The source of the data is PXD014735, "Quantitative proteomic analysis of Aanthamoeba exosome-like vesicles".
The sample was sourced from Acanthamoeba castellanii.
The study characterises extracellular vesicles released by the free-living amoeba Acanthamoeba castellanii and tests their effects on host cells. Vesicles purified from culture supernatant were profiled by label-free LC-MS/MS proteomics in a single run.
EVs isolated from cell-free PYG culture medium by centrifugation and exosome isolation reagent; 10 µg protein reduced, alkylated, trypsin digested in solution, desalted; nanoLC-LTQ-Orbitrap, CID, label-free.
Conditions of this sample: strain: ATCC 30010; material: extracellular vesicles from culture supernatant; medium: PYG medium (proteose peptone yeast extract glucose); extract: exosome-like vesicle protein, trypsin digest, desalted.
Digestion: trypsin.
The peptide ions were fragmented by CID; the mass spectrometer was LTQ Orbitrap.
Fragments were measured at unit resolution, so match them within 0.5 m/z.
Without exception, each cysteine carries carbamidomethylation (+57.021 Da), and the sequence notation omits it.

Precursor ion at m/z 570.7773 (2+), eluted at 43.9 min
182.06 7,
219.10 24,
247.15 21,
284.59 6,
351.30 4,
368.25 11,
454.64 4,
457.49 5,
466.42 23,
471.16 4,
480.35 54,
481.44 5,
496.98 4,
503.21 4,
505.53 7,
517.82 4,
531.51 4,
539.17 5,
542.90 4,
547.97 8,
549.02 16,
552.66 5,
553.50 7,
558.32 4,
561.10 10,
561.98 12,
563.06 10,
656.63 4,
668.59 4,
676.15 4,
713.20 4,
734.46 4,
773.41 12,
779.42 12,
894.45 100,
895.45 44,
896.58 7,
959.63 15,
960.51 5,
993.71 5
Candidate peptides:
1. FVDGRPTWY, 99%
Formula: C55H73N13O14
Theoretical neutral mass: 1139.5400 Da
Precursor error: +0.0 ppm
Cleavages seen: 4 of 8
Protein: Exported protein, putative (ACA1_207480, L8H0M4)
Taxon: Acanthamoeba castellanii
Precursor neutral mass: 1139.540 Da
Stretches of unproven order: F1-V2, G4-T7
What each peak is: y1 182.06, y2 368.25, y6 779.42, y7 894.45, b2 247.15, b7 773.41, b8 959.63, b8++ 480.35, b5-NH3 558.32, a2 219.10, precursor-H2O++ 561.98, y7 isotope 895.45, b8 isotope 960.51